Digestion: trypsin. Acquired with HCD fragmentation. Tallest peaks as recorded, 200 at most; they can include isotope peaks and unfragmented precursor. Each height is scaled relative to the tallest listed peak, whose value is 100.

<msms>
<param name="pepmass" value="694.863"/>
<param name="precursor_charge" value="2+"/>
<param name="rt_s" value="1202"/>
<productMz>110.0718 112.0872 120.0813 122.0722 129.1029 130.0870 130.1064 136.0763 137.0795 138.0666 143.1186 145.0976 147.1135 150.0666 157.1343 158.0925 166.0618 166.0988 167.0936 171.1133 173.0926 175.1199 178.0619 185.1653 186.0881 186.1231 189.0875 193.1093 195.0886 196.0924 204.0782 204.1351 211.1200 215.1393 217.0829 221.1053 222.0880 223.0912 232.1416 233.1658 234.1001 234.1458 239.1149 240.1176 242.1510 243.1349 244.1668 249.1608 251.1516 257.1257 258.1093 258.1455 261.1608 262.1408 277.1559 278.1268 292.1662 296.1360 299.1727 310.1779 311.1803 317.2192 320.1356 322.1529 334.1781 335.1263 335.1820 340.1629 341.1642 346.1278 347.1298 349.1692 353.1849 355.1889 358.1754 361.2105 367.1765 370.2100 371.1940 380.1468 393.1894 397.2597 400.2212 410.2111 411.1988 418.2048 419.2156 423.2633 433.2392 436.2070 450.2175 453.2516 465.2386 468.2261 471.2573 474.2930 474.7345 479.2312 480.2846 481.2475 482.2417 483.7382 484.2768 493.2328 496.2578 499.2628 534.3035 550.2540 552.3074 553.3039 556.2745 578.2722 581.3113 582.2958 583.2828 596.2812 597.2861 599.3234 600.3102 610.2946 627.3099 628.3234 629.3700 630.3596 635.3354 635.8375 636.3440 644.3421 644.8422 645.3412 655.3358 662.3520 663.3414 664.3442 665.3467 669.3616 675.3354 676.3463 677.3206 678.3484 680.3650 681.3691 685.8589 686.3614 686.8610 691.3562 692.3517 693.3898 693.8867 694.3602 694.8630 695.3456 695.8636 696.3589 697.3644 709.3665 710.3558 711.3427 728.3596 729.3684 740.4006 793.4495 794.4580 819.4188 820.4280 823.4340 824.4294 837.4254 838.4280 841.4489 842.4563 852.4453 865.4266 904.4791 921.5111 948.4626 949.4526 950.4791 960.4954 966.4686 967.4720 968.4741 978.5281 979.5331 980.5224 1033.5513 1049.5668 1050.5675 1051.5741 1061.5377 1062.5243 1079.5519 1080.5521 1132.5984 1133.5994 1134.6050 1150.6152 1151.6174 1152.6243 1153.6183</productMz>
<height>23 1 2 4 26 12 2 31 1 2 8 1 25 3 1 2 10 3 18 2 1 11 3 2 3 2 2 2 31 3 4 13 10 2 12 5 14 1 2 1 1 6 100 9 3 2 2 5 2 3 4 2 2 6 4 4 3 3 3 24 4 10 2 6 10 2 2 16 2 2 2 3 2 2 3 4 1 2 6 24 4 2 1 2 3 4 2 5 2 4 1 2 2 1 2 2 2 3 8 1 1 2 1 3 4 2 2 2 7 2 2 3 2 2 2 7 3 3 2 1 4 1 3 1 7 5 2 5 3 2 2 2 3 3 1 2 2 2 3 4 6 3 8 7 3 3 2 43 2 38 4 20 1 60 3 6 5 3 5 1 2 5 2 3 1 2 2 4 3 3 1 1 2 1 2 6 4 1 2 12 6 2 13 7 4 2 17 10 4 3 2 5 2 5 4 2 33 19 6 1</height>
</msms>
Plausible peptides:
* THTAGQLQEIYK (99%)
Modifications: none
Calculated monoisotopic mass: 1387.7096 Da
Share of listed intensity explained: 54%
Bonds covered: 11 of 11
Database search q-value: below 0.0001
Observed mass: 1387.711 Da
Order not fixed by the main ion series: none
Explained peaks:
| m/z | ion |
|---|---|
| 239.11 | b2 |
| 1150.62 | y10 |
| 136.08 | imm(Y) |
| 129.10 | y1-H2O |
| 147.11 | y1 |
| 310.18 | y2 |
| 110.07 | imm(H) |
| 1151.62 | y10 isotope |
| 1049.57 | y9 |
| 340.16 | b3 |
| 978.53 | y8 |
| 130.09 | y1-NH3 |
| 966.47 | b9 |
| 211.12 | a2 |
| 1050.57 | y9 isotope |
| 240.12 | b2 isotope |
| 685.86 | precursor-H2O++ |
| 596.28 | b6 |
| 635.34 | y11-H2O++ |
| 686.36 | precursor-H2O++ isotope |
| 979.53 | y8 isotope |
| 552.31 | y4 |
| 322.15 | b3-H2O |
| 1152.62 | y10 2nd isotope |
| 680.37 | y5 |
| 371.19 | internal LQE |
| 709.37 | b7 |
| 967.47 | b9 isotope |
| 948.46 | b9-H2O |
| 423.26 | y3 |
| 249.16 | internal IY-CO |
| 1132.60 | y10-H2O |
| 793.45 | y6 |
| 644.34 | y11++ |
| 635.84 | y11-H2O++ isotope |
| 221.11 | b2-H2O |
| 1079.55 | b10 |
| 258.11 | internal QE |
| 837.43 | b8 |
| 1051.57 | y9 2nd isotope |
| 1133.60 | y10-H2O isotope |
| 277.16 | internal IY |
| 311.18 | y2 isotope |
| 393.19 | b4-H2O |
| 694.86 | precursor++ |
| 691.36 | b7-H2O |
| 1061.54 | b10-H2O |
| 578.27 | b6-H2O |
| 663.34 | y5-NH3 |
| 186.09 | internal GQ |
| 242.15 | internal QL |
| 292.17 | y2-H2O |
| 358.18 | internal TAGQ |
| 257.13 | internal AGQ |
| 681.37 | a7 |
| 597.29 | b6 isotope |
| 819.42 | b8-H2O |
| 644.84 | y11++ isotope |
| 299.17 | internal GQL |
| 686.86 | precursor-H2O++ 2nd isotope |
| 838.43 | b8 isotope |
| 411.20 | b4 |
| 794.46 | y6 isotope |
| 341.16 | b3 isotope |
| 158.09 | internal GQ-CO |
| 1080.55 | b10 isotope |
| 1134.61 | y10-H2O 2nd isotope |
| 645.34 | y11++ 2nd isotope |
| 355.19 | b7++ |
| 1062.52 | b10-NH3 |
| 215.14 | internal EI-CO |
| 968.47 | b9 2nd isotope |
| 370.21 | internal QLQ |
| 483.74 | b9++ |
| 130.11 | y1-H2O isotope |
| 636.34 | y11-H2O++ 2nd isotope |
| 410.21 | b8-H2O++ |
| 353.18 | internal LQE-H2O |
| 419.22 | b8++ |
| 921.51 | y7 |
| 662.35 | y5-H2O |
| 474.73 | b9-H2O++ |
| 243.13 | internal EI |
| 820.43 | b8-H2O isotope |
| 484.28 | internal LQEI |
| 1153.62 | y10 3rd isotope |
| 137.08 | imm(Y) isotope |
| 173.09 | internal TA |
| 367.18 | internal HTAG |
| 904.48 | y7-NH3 |
| 145.10 | internal TA-CO |
| 468.23 | b5 |